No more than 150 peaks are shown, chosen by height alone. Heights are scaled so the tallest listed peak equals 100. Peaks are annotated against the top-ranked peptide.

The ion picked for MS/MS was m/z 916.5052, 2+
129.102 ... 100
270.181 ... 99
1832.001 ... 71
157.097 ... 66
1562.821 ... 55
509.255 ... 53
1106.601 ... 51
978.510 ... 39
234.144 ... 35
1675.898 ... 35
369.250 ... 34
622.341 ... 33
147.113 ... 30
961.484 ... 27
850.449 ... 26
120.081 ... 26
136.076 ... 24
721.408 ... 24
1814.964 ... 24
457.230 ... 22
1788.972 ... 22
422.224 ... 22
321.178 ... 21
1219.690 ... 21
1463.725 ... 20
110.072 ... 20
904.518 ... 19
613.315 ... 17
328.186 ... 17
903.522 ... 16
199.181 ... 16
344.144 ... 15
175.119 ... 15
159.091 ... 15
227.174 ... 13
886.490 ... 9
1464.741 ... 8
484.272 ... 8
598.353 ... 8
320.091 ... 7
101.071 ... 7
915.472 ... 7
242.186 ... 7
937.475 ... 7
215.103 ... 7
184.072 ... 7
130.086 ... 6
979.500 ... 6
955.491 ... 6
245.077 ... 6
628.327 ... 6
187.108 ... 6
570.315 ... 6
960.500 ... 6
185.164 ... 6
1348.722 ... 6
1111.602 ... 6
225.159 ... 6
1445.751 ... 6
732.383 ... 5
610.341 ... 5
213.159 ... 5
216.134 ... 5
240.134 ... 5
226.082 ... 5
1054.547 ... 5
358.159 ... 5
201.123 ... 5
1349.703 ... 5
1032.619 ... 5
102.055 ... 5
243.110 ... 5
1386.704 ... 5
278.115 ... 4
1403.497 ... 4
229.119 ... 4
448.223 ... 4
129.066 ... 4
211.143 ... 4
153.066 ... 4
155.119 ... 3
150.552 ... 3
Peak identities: 101.07: Imm-Q, 102.06: Imm-E, 129.10: a1, 130.09: y1-NH3, 147.11: y1, 157.10: b1, 185.16: int IV-CO, 187.11: int VD-CO, 201.12: int IS, 213.16: int IV, 215.10: int VD, 216.13: y2-H2O, 229.12: int EV, 234.14: y2, 242.19: a2, 245.08: int DE, 270.18: b2, 321.18: y3, 328.19: int IVD, 344.14: int VDE, 358.16: int DEL, 369.25: b3, 422.22: y4, 457.23: int IVDE, 484.27: b4, 509.26: y5, 610.34: y11^2+, 613.32: b5, 622.34: y6, 721.41: y7, 732.38: y13^2+, 850.45: y8, 960.50: y9-H2O, 961.48: y9-NH3, 978.51: y9, 1106.60: y10, 1111.60: b9, 1219.69: y11, 1348.72: y12, 1445.75: y13-H2O, 1562.82: y14, 1675.90: y15, 1832.00: prec
Candidate: (+43.01)-IIVDELKQEVISTSSK (prob. 90%)
Modifications: carbamylation on the N-terminus
Formula: C79H138N20O29
Calculated monoisotopic mass: 1830.9939 Da
Matched intensity: 73%
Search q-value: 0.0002
Source protein: Small ribosomal subunit protein RACK1 (RACK1, P63244)
Protein's organism: Homo sapiens
Observed mass: 1830.996 Da
Order taken from the database: none

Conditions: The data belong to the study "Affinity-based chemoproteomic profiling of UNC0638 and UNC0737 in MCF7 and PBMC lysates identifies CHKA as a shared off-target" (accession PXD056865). The sample is from Homo sapiens. Experimental condition: strain: MCF7; material: whole cell lysate; extract: affinity pull-down on immobilised UNC0965 (biotinylated UNC0638). Enzyme used for proteolysis: trypsin. Mass spectrometer: Q Exactive. Peaks come from MaxQuant's processed lists, in which most multiply charged fragments are given as 1+.